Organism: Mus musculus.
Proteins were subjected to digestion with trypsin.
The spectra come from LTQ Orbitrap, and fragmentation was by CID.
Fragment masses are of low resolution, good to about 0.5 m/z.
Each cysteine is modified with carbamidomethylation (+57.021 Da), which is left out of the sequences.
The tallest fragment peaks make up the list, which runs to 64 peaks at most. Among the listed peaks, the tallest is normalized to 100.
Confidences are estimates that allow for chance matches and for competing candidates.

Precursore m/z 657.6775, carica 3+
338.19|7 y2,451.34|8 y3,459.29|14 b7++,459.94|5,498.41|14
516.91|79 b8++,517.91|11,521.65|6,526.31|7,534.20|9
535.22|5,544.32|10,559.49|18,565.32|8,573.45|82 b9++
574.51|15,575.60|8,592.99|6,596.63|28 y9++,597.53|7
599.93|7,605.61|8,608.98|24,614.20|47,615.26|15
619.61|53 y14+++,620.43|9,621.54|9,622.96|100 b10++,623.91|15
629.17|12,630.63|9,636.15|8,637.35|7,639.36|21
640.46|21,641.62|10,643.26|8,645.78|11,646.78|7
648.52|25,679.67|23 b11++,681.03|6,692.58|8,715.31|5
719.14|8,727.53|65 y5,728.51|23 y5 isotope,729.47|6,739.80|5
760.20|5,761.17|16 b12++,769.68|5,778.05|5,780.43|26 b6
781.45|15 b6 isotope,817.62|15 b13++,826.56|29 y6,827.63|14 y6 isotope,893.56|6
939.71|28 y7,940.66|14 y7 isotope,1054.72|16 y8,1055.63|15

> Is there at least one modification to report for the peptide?
No, none to report.

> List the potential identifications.
DRFDFVHDLVLYLYR
Confidence: 99%

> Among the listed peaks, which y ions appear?
y2, y3, y5, y6, y7, y8, y9 and y14.

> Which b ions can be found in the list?
b6, b7, b8, b9, b10, b11, b12 and b13.

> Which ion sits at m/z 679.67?
Ion b11++ is the peak at m/z 679.67: the first 11 residues (DRFDFVHDLVL), charge 2+.

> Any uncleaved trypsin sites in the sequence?
The missed-cleavage count is 1, with no cut after R2.